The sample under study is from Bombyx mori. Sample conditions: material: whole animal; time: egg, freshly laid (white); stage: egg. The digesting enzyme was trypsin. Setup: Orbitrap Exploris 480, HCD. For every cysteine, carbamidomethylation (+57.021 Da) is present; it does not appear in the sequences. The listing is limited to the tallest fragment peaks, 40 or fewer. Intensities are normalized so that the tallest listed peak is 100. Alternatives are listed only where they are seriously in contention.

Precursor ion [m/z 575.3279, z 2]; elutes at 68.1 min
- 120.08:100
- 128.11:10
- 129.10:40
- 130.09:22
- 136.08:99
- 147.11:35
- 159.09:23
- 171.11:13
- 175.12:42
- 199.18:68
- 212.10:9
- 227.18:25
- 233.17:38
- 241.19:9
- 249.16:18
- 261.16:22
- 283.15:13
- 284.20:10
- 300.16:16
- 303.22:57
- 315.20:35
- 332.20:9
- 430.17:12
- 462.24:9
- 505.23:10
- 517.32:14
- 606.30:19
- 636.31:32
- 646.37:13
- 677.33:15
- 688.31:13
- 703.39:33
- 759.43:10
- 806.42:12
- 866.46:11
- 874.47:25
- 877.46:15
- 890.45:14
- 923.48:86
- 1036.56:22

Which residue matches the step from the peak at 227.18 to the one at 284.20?
The observed gap, 57.02, agrees with the residue mass of glycine (G), 57.02.

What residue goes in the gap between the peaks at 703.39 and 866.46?
They sit 163.07 apart, and that matches tyrosine (Y) (residue mass 163.06).

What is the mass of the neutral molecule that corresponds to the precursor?
First m/z − 1.00728, then × 2: 1148.641 Da.

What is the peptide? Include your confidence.
  ILGYWVDKR, 0.99

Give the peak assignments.
immonium Y (136.08), immonium W (159.09), int. LG (171.11), y1+ (175.12), a2+ (199.18), b2+ (227.18), b3+ (284.20), y2+ (303.22), y7++ (462.24), y4+ (517.32), y5+ (703.39), y6+ (866.46), y7+ (923.48), y8+ (1036.56)